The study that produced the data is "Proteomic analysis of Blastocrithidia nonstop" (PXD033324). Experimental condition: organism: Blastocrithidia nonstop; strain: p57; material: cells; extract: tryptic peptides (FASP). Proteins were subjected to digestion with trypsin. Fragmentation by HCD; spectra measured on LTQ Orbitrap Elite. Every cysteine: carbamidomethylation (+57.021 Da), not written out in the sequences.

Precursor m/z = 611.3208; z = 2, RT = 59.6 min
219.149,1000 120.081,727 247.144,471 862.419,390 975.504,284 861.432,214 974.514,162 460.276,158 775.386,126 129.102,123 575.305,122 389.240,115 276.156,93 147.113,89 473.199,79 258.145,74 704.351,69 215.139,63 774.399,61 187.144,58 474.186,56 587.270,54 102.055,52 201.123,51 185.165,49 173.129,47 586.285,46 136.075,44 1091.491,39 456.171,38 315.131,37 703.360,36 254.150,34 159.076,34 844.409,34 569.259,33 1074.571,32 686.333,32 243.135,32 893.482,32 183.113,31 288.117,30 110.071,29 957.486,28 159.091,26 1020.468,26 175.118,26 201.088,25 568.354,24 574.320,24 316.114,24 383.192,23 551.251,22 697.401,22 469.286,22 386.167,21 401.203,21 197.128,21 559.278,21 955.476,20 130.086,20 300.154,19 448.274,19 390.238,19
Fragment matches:
102.055	imm(E)
120.081	imm(F)
129.102	y_1-H2O
130.086	y_1-NH3
147.113	y_1
159.076	int SA
173.129	int IS-CO
183.113	int IS-H2O
201.088	int AE
201.123	int IS
215.139	int IE-CO
219.149	a_2
243.135	int IE
247.144	b_2
258.145	y_2-H2O
276.156	y_2
288.117	int SAE
300.154	int N[Deamidated]AI
316.114	int AEN[Deamidated]
389.240	y_3
401.203	int ISAE
460.276	y_4
575.305	y_5
686.333	y_6-H2O
704.351	y_6
775.386	y_7
844.409	y_8-H2O
862.419	y_8
957.486	y_9-H2O
975.504	y_9
1074.571	y_10
Proposed sequence: FVISAEN[Deamidated]AIEK, probability 99%
Monoisotopic mass: 1220.6289 Da
Bonds covered: 10 of 10
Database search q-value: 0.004
Neutral mass: 1220.627 Da
Residues whose order the peaks leave open: none